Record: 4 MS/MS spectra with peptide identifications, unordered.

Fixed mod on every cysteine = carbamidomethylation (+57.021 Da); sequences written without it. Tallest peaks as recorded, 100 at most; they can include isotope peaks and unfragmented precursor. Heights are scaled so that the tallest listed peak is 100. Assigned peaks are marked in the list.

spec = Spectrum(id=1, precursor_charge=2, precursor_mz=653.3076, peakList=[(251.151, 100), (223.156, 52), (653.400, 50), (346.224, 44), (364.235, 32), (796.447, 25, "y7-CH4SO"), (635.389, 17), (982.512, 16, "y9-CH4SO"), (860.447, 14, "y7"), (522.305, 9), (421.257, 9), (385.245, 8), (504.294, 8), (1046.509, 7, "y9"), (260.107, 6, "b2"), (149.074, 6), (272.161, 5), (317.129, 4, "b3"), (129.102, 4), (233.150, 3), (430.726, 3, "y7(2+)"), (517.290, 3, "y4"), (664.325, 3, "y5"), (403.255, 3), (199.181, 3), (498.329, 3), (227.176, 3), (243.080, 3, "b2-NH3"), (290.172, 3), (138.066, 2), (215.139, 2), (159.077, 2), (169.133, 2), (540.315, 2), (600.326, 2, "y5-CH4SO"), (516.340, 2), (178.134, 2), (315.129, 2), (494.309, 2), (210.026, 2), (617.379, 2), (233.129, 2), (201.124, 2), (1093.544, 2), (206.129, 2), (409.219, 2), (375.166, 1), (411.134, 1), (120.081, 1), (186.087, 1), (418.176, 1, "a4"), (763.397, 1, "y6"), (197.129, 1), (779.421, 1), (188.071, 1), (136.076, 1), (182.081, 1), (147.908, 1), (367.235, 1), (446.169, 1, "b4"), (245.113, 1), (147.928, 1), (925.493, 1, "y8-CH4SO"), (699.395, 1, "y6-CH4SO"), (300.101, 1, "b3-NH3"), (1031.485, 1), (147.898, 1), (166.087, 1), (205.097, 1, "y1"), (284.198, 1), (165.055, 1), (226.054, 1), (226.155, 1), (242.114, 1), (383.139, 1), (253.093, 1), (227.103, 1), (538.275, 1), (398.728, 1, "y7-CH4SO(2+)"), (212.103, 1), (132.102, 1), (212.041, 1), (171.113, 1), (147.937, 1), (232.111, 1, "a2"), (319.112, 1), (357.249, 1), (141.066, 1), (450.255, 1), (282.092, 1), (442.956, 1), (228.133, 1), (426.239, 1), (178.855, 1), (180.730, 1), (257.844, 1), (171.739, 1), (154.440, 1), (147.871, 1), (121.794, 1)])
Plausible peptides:
#1 MQGEPVM[+15.9949]GRVW, strong, 90%
Calculated monoisotopic mass: 1304.6006 Da
Error: +0.1 ppm
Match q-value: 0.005
Observed mass: 1304.601 Da

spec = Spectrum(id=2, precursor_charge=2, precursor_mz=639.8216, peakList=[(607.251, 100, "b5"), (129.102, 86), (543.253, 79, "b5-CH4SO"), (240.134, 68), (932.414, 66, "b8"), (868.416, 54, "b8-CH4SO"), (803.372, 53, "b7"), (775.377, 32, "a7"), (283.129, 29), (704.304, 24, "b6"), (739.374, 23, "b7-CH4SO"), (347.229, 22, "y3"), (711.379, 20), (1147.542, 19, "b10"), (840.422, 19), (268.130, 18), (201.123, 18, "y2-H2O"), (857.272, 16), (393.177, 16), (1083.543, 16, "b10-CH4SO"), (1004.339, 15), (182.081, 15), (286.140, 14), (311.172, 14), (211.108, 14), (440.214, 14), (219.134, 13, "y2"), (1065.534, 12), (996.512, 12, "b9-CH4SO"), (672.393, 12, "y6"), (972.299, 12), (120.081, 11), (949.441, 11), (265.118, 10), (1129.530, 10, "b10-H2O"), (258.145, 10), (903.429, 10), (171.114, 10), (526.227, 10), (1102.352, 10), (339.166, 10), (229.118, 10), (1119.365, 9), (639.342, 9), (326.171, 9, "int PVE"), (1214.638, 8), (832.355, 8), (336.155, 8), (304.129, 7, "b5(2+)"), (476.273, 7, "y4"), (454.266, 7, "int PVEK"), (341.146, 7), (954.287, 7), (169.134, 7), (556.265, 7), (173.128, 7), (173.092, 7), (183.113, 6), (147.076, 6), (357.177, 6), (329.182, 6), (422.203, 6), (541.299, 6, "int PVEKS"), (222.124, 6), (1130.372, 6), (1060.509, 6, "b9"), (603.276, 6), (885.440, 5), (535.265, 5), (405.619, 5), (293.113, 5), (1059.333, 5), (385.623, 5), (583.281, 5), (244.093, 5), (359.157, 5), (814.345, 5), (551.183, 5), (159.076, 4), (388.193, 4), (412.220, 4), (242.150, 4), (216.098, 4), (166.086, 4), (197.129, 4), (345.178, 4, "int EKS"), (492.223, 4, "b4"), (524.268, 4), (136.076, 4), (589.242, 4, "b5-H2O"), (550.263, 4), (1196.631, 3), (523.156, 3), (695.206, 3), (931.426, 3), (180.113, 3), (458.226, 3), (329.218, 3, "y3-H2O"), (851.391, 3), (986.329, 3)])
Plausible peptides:
#1 RSTM[+15.9949]DPVEKSL, very strong, 99%
Calculated monoisotopic mass: 1277.6286 Da
Error: +0.1 ppm
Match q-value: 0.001
Observed mass: 1277.629 Da

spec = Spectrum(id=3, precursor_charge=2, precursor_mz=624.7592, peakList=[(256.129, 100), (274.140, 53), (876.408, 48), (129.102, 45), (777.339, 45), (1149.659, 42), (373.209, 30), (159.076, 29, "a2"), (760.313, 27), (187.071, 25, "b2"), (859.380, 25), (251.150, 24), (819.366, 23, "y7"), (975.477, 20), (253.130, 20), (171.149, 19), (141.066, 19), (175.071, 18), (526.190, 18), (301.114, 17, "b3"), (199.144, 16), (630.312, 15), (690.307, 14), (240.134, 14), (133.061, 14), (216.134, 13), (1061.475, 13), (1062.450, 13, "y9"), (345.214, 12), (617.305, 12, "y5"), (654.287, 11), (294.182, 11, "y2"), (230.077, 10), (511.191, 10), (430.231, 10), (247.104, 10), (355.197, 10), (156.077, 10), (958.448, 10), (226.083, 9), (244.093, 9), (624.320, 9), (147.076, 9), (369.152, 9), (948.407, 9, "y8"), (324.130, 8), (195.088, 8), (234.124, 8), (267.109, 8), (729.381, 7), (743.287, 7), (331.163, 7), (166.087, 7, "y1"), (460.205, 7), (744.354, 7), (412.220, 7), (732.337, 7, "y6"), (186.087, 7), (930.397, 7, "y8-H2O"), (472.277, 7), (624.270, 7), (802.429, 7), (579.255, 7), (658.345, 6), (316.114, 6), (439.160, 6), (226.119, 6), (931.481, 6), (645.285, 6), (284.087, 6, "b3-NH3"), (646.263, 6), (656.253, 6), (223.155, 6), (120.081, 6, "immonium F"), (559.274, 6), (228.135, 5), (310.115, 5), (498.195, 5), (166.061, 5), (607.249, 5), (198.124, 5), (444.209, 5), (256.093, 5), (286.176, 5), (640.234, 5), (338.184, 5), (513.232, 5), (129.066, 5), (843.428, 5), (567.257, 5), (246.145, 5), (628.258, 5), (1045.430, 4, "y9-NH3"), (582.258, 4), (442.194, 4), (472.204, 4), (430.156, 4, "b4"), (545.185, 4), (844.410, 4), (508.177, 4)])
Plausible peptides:
#1 GENESDGHEKF, strong, 90%
Calculated monoisotopic mass: 1247.5055 Da
Error: -1.3 ppm
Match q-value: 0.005
Observed mass: 1247.504 Da

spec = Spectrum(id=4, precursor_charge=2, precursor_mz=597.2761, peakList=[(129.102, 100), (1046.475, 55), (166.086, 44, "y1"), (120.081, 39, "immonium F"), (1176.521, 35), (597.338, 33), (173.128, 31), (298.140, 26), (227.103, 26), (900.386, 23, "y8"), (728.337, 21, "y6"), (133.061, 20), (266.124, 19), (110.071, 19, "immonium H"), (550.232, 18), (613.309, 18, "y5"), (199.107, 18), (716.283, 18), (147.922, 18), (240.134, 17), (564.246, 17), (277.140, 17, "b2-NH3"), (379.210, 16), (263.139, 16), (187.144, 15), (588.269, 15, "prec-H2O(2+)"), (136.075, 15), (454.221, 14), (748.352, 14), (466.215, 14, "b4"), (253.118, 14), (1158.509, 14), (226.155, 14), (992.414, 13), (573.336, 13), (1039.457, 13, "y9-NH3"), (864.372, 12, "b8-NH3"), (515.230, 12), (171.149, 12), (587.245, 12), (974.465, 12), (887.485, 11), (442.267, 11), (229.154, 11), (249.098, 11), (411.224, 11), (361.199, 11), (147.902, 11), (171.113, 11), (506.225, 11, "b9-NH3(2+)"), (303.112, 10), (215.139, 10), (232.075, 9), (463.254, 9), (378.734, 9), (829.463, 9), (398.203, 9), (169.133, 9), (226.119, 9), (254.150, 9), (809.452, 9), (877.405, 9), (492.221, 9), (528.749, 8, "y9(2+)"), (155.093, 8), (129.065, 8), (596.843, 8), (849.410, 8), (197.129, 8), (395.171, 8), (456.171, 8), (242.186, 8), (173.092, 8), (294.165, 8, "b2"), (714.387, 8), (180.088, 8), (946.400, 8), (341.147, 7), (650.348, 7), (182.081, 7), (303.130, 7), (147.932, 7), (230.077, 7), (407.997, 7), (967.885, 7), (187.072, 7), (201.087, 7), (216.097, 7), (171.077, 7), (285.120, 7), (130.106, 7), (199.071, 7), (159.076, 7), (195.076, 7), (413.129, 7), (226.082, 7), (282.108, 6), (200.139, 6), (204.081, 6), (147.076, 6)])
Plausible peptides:
#1 HRGDDRSGFF, very strong, 99%
Calculated monoisotopic mass: 1192.5374 Da
Error: +0.2 ppm
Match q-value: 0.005
Observed mass: 1192.538 Da

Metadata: Biological source: Caenorhabditis elegans. enzyme=chymotrypsin.